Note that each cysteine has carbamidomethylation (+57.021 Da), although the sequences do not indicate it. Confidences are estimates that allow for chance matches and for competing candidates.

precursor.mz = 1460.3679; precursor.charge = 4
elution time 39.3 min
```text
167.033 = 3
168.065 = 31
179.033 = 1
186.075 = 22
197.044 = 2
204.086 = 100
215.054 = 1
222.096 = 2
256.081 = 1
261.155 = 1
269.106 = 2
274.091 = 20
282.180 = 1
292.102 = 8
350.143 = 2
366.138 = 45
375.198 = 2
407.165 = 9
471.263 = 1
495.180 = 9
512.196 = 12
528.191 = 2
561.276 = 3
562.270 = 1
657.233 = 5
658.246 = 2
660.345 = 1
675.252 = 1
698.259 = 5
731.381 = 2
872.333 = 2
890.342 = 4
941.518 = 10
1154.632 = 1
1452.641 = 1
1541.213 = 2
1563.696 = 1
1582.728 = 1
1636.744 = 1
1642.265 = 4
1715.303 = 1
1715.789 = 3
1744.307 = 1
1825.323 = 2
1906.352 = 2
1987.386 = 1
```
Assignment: no peptide assigned
Measured neutral mass: 5837.442 Da

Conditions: Digestion was done with trypsin. Fragmentation technique: HCD.